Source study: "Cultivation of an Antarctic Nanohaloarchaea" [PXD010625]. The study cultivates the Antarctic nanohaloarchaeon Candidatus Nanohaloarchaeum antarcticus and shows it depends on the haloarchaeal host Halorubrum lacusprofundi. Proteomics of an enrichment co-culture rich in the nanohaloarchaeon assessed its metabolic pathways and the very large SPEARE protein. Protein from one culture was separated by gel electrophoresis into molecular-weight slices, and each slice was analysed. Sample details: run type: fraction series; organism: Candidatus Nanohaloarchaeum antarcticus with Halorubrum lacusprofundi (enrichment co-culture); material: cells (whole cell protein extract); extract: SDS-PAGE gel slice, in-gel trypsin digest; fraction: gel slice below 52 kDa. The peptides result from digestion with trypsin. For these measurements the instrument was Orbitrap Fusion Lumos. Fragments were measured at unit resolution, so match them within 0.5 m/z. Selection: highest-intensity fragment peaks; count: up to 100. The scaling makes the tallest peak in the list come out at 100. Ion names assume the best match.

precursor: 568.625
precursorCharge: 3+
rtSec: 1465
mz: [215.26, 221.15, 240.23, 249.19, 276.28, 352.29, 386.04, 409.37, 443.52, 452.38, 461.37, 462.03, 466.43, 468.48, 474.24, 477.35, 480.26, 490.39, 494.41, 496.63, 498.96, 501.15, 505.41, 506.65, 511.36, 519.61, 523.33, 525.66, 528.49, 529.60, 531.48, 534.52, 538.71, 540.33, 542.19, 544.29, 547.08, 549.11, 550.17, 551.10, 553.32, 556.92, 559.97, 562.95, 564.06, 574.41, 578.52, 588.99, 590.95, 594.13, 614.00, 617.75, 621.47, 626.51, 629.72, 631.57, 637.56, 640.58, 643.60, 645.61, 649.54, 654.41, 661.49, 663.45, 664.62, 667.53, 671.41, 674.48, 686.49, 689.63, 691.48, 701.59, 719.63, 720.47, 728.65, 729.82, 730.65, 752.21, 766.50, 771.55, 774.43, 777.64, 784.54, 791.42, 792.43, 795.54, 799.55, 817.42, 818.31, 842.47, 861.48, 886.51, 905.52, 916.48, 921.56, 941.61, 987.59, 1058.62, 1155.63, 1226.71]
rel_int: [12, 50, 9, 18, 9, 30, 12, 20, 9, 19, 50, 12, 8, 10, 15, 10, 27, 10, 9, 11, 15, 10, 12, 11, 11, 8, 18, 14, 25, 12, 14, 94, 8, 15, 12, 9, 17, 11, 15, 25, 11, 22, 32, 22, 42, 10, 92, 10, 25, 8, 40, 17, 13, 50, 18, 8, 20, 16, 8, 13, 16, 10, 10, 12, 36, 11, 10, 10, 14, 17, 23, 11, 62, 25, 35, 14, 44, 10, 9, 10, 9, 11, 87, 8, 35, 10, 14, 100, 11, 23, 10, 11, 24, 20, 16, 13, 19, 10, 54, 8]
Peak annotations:
221.15 a2
249.19 b2
477.35 y4
494.41 y9^2+
556.92 b11^2+
562.95 precursor-18^3+
578.52 y11^2+
614.00 y12^2+
664.62 y13^2+
728.65 y14^2+
817.42 y7
818.31 y7 isotope
916.48 y8
987.59 y9
1058.62 y10
1155.63 y11
1226.71 y12
Putative IDs:
1. TFQTAPAAVPKDD[Carbamidomethyl]SAK, 50%
2. TFQTAPAAVPKD[Carbamidomethyl]DSAK, 15%